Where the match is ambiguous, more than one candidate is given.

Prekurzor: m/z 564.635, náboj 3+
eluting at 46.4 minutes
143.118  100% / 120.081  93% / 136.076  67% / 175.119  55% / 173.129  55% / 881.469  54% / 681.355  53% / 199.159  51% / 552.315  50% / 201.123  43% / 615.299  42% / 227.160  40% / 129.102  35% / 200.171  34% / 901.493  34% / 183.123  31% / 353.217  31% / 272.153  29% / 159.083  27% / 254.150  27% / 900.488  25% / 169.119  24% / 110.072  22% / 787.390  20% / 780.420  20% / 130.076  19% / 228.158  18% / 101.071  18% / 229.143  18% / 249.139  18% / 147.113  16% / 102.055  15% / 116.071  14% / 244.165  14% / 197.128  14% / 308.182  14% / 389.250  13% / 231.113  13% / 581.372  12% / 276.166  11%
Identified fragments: 175.12 = y1 +R, 276.17 = y2 +T, 389.25 = y3 +I, 552.32 = y4 +Y, 681.36 = y5 +E, 780.42 = y6 +V, 881.47 = y7 +T, 615.30 = b5, 130.08 = y2-NH3^2, 254.15 = b2-H2O, 353.22 = b3-H2O, 143.12 = a1, 244.17 = a2, 173.13 = internal TV-CO, 197.13 = internal PV, 201.12 = internal TV, 102.06 = imm(E), 136.08 = imm(Y)
Call: [Carbamidomethyl]-LTVEDPVTVEYITR [moderate]
Precursor neutral mass: 1690.883 Da

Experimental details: The analysed material came from Homo sapiens. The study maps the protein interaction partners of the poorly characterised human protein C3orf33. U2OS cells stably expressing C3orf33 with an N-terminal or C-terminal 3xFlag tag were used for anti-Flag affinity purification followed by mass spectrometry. Recorded for this sample: strain: U2OS; material: cells; genotype: stable expression of 3xFlag-tagged C3orf33; treatment: anti-Flag affinity purification; medium: DMEM high glucose with 10% FBS; extract: anti-Flag bead eluate (3xFlag peptide competition). Proteolysis was carried out with trypsin. Spectra from Q Exactive.